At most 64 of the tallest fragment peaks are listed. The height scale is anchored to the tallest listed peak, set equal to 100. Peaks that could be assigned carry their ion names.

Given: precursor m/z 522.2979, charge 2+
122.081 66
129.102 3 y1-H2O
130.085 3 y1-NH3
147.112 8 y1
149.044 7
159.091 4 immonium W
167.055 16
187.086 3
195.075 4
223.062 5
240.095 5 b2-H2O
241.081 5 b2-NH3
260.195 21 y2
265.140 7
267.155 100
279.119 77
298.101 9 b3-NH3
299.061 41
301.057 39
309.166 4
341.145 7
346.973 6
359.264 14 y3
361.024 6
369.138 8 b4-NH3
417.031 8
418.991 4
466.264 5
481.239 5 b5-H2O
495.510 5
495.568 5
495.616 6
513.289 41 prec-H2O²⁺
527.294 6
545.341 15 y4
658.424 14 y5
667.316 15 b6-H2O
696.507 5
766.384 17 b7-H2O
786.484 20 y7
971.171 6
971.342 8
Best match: QEGALWVLK (99%)
Modifications: none
Theoretical neutral mass: 1042.5811 Da
Share of listed intensity explained: 32%
Protein: FYVE zinc finger domain-containing protein (SS50377_16305, V6LJV0)
Organism: Spironucleus salmonicida
Residues whose order the peaks leave open: Q1-E2, G3-A4

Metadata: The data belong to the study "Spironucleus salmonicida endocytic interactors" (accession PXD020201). The material is from Spironucleus salmonicida. Native anti-HA co-immunoprecipitation from wild-type and HA-CHC transgenic S. salmonicida trophozoites without cross-linking; SDS-PAGE, Instant blue staining, in-gel trypsin digestion; label-free LC-MS/MS on Orbitrap Fusion Lumos; Scaffold spectral-count filtering. Proteolytic enzyme: trypsin. The mass spectrometer was Orbitrap Fusion Lumos.